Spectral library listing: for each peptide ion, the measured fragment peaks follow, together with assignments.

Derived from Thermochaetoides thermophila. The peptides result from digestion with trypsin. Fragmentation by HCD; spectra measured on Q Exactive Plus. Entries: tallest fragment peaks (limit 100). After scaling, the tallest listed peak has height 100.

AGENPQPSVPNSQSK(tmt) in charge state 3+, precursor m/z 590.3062
1172.645   3 "y9"
889.495   37 "y6"
880.414   11 "b9"
872.470   15 "y6-17"
871.482   8 "y6-18"
863.398   7
862.404   4 "b9-18"
854.454   3
845.380   3
803.407   5
792.444   22 "y5"
781.344   3 "b8"
775.420   8 "y5-17"
774.427   3 "y5-18"
763.338   4 "b8-18"
758.392   3
732.365   3
727.358   4
678.399   40 "y4"
661.378   4 "y4-17"
660.387   4 "y4-18"
655.307   7
638.286   3
622.280   3
597.263   18 "b6"
586.828   4 "y9^2+"
586.325   3
580.236   14 "b6-17"
574.338   13 "y3-17"
554.311   4
551.907   3
528.289   11
509.272   4 "int PQPSV"
495.255   4 "int PSVPN"
491.261   5
486.231   6
473.329   3
469.203   6 "b5"
463.308   100 "y2"
462.306   4
452.178   5 "b5-17"
451.196   4 "b5-18"
445.251   27 "y6^2+"
436.741   10 "y6-17^2+"
436.245   13 "y6-18^2+"
428.226   4
427.194   5 "int PNSQ"
426.200   3
410.167   4
402.198   6
392.193   5
387.719   3 "y5-18^2+"
376.276   33 "y1"
372.151   13 "b4"
355.125   3 "b4-17"
344.156   3 "a4"
340.162   5 "int NPQ"
330.697   4 "y4-18^2+"
327.130   3
323.135   3
316.162   4
306.109   3
301.114   8 "int GEN"
299.135   19 "int PNS"
297.155   3
287.182   5 "y3-18^2+"
284.160   7 "int PSV"
281.125   6 "int PNS-18"
278.113   3
266.150   9 "int PSV-18"
258.109   7 "b3"
254.114   3
248.181   12
244.093   7 "int EN"
230.170   25 "intact tag"
226.119   42 "int PQ"
226.082   6 "int EN-18"
216.098   6 "int SQ"
212.103   35 "int NP"
202.082   3 "int NS"
199.072   3
198.124   5 "int PQ-28"
195.077   5
187.071   7 "int GE"
185.092   9 "int PS"
184.108   8 "int NP-28"
181.061   4
175.119   10
173.466   28
171.076   4
169.097   3
167.082   19 "int PS-18"
157.097   3 "int PS-28"
141.102   4
141.066   4
136.076   8
115.087   9
110.071   12
105.066   3
102.055   4 "E immonium"
Probability correct: 99%

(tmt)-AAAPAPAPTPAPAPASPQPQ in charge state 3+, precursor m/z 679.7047
1313.744   2 "b13"
1145.656   5 "b11"
1117.655   2 "a11"
1061.550   2 "y11 13C"
1060.540   1 "y11"
1054.489   1
1015.525   2
977.564   12 "b9"
959.556   2 "b9-18"
949.566   3 "a9"
933.541   3
892.456   4 "y9"
817.422   4
799.414   3
790.415   2
779.463   50 "b7"
778.460   2
772.398   2
751.468   14 "a7"
724.363   5 "y7"
708.427   3 "b6"
703.379   4
685.370   2
664.435   2
649.329   5
648.376   2
611.372   57 "b5"
610.370   3
592.311   4
583.377   7 "a5"
574.301   2
564.319   1
556.274   2 "y5"
540.334   5 "b4"
538.300   1
535.289   4 "int PAPAPT"
517.279   4
507.294   2
505.276   2 "int PAPAPA"
481.241   11 "int PASPQ"
473.330   2
473.292   2
469.241   6 "y4"
463.231   2
453.246   1
452.214   4 "y4-17"
443.282   35 "b3"
442.279   1
424.220   7 "int PAPAS"
415.287   3 "a3"
406.208   3
396.224   1
394.208   2
376.276   4
372.245   9 "b2"
370.209   3
367.198   8 "int PAPT"
354.716   3
354.178   1 "y3-18"
353.182   2 "int PASP"
349.187   4
339.204   2
337.187   14 "int APAP"
323.171   3 "int PQP"
313.150   4 "int SPQ"
309.192   3
306.190   2
301.208   4 "b1"
295.140   2 "int SPQ-18"
278.150   3
270.671   2
266.150   5 "int PAP"
256.129   12 "int PAS"
252.134   2
248.181   5
244.129   100 "y2"
240.135   2 "int AAP"
238.119   5 "int PAS-18"
230.170   9 "intact tag"
228.135   2
227.103   7 "y2-17"
226.119   15 "y2-18"
209.092   2
202.119   1
199.108   6 "int PT"
198.124   2
185.092   2 "int SP"
181.097   4 "int PT-18"
175.119   2
173.468   10
171.113   6 "int PT-28"
171.076   1
169.097   17 "int AP"
155.082   2
147.076   22 "y1"
141.102   7 "int AP-28"
136.076   2
120.081   1
115.087   5
110.071   3
Probability correct: 99%

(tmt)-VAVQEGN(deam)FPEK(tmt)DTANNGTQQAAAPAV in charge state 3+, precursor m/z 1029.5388
1933.527   9
1373.640   20
1367.172   10
1358.671   8
1356.663   14
1322.658   9
1295.875   7
1295.144   8
1282.146   9
1259.610   10
1242.589   13
1231.115   10
1217.598   11
1175.616   7
1167.095   8
1158.581   8
1141.549   18
1133.567   7
1093.540   8
1092.551   9
1088.553   28
1088.055   14
1079.543   12
1075.563   27 "b8"
1023.029   7
1022.003   12
1021.528   10 "b15-18^2+"
987.472   8
985.511   11
977.502   9
973.516   22 "b14^2+"
960.021   8
953.582   8
938.004   12 "b13^2+"
935.478   7
928.494   53 "b7"
927.515   8
920.485   8
894.529   9
887.474   19 "b12^2+"
858.424   15
829.962   10 "b11^2+"
819.441   7
813.471   14 "b6"
784.475   9
759.355   10
756.445   16 "b5"
749.365   9
688.399   24
678.844   7
631.299   12
627.404   23 "b4"
614.270   7
603.404   10
565.314   8
501.324   24
499.344   23 "b3"
498.291   8
473.329   13
472.299   14
400.276   20 "b2"
392.223   17
388.238   8
376.276   30
357.214   18 "y4"
343.254   17
339.165   9
329.238   20 "b1"
315.259   7
297.156   17
286.176   78 "y3"
284.124   9
268.165   9 "y3-18"
248.181   46
240.134   28 "int AAP"
240.098   8
231.097   14
230.170   100 "intact tag"
230.113   8
227.102   10
226.118   18
212.103   8
200.103   7
199.107   8
189.123   12 "y2"
185.092   10
175.118   16
173.476   9
173.466   90
173.149   8
169.133   9
169.097   89
167.082   9
158.092   8
141.102   54
136.076   31
133.043   7
120.081   24 "F immonium"
110.071   16
101.071   11 "Q immonium"
Probability correct: 99%

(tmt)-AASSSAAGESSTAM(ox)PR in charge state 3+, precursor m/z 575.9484
1022.461   6 "y10"
961.483   9 "b9"
958.460   8 "y10-64"
951.419   22 "y9"
940.446   4
933.411   6 "y9-18"
894.400   5 "y8"
887.422   36 "y9-64"
876.397   4 "y8-18"
869.413   6
851.928   6
832.437   36 "b8"
830.407   13
775.899   16
775.417   44 "b7"
775.341   3
765.357   44 "y7"
747.424   4 "a7"
747.349   4 "y7-18"
729.329   8
704.378   100 "b6"
701.359   53 "y7-64"
686.367   15 "b6-18"
678.325   28 "y6"
676.383   17 "a6"
665.337   4
652.714   3
642.302   4
633.341   71 "b5"
624.835   6
615.330   69 "b5-18"
614.327   32 "y6-64"
605.344   10 "a5"
597.317   5
593.303   13
591.293   25 "y5"
557.326   10
556.330   10
546.308   19 "b4"
544.283   6
529.293   6
527.294   21 "y5-64"
518.313   4 "a4"
509.280   3
490.245   22 "y4"
473.329   17
459.277   12 "b3"
431.280   4 "a3"
429.266   9
426.246   10 "y4-64"
419.207   9 "y3"
402.725   4
392.222   5
388.212   7
379.208   4
376.275   13
372.245   12 "b2"
358.228   4
355.211   5 "y3-64"
355.070   7
352.691   4
343.687   24
334.683   5
308.168   10
301.206   6 "b1"
299.163   23
274.103   4 "int GES"
273.212   3 "a1"
272.171   29 "y2"
270.156   5
258.108   8 "int AGE"
256.093   7 "int GES-18"
255.145   12 "y2-17"
248.181   10
230.170   20 "intact tag"
226.119   4
199.071   6
187.071   23 "int GE"
186.123   5
185.092   4
175.119   13 "y1"
173.469   38
173.459   3
173.092   8 "int TA"
171.077   4
170.044   5
169.097   5
159.076   8 "int AS"
158.092   4 "y1-17"
155.081   4 "int TA-18"
147.076   4
145.097   8 "int TA-28"
143.081   5 "int AA"
141.102   5
141.065   5 "int AS-18"
136.075   4
115.086   3 "int AA-28"
110.071   21
102.055   15 "E immonium"
101.070   6
Probability correct: 99%